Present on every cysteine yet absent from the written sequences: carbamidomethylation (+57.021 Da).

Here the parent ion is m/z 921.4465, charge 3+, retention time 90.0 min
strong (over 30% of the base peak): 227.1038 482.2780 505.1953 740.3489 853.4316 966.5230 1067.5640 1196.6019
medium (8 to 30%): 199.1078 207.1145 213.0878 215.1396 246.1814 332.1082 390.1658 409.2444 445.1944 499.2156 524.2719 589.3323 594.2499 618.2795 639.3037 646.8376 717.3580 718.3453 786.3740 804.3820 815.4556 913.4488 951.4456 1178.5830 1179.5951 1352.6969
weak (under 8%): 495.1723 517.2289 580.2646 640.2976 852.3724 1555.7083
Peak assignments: 246.1814 y2, 409.2444 y3, 524.2719 y4, 639.3037 y5, 740.3489 y6, 853.4316 y7, 966.5230 y8, 1067.5640 y9, 1196.6019 y10, 1352.6969 y12, 852.3724 b7, 951.4456 b8, 207.1145 a2, 199.1078 int(PE-CO), 215.1396 int(TI), 227.1038 int(PE), 332.1082 int(TDD), 390.1658 int(PEY), 445.1944 int(ITDD), 495.1723 int(TDDY), 505.1953 int(PEYD), 618.2795 int(PEYDI)
What it could be:
* FSPEYDIVSVDSAGVETIITDDYVK, 99%
Chemical formula: C124H188N26O45
Precursor mass error: -1.6 ppm
Explained intensity: 74%
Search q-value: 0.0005
Protein match: Uncharacterized protein (DPMN_108715, A0A9D4K9F4)
Position in protein: 851-875

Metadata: Origin (species): Dreissena polymorpha. Enzyme: trypsin. Tandem mass spectra were obtained on Q Exactive HF.